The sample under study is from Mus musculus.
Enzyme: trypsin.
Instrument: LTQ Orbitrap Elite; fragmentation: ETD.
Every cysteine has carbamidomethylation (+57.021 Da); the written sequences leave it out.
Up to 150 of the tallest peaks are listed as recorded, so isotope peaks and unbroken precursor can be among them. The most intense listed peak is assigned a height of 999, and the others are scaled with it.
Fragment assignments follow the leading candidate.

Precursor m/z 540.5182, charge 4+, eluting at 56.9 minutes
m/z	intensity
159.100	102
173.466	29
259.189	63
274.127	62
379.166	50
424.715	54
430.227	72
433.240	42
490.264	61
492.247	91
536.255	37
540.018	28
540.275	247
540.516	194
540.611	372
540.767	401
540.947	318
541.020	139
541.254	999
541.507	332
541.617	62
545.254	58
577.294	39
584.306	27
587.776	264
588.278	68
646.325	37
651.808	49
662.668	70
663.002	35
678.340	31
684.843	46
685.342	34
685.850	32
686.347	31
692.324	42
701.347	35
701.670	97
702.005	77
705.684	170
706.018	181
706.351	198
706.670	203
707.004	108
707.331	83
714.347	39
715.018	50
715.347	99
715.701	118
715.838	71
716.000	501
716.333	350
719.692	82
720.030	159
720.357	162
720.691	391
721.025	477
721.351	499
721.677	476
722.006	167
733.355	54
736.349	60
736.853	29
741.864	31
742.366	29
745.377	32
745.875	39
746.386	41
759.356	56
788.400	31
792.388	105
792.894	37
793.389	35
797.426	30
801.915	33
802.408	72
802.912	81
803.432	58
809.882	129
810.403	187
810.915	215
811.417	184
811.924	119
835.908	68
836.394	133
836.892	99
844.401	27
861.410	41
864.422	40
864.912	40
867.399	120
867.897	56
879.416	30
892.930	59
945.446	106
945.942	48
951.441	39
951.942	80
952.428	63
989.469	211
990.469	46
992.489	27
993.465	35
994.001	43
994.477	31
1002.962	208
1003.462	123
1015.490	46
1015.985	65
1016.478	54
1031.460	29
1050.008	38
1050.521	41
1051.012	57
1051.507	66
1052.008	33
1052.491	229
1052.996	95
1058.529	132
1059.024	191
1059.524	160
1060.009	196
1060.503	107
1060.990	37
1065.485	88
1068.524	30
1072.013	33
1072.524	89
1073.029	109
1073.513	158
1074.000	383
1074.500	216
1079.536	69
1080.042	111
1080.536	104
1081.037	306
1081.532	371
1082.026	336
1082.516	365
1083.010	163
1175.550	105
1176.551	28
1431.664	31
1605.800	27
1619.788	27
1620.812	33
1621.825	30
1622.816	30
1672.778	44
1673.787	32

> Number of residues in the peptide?
It contains 21 residues.

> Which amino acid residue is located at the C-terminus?
K = lysine.

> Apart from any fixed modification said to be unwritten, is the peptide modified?
Nope.

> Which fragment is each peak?
| m/z | ion |
|---|---|
| 259.189 | z2 |
| 433.240 | c4 |
| 490.264 | c5 |
| 540.516 | p^4 |
| 540.767 | p^4+i |
| 541.020 | p^4+2i |
| 577.294 | c6 |
| 584.306 | z11^2 |
| 678.340 | c7 |
| 684.843 | z13^2 |
| 685.342 | z13^2+i |
| 685.850 | z13^2+2i |
| 686.347 | z13^2+3i |
| 720.357 | p^3 |
| 720.691 | p^3+i |
| 721.025 | p^3+2i |
| 741.864 | z14^2 |
| 742.366 | z14^2+i |
| 792.388 | c8 |
| 793.389 | c8+i |
| 835.908 | z16^2 |
| 864.422 | z17^2 |
| 879.416 | c9 |
| 951.441 | c19^2 |
| 951.942 | c19^2+i |
| 993.465 | c10 |
| 994.477 | c10+i |
| 1015.490 | c20^2 |
| 1015.985 | c20^2+i |

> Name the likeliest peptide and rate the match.
SLSQGSTNSNMLDVQGGAHKK
Confidence: confident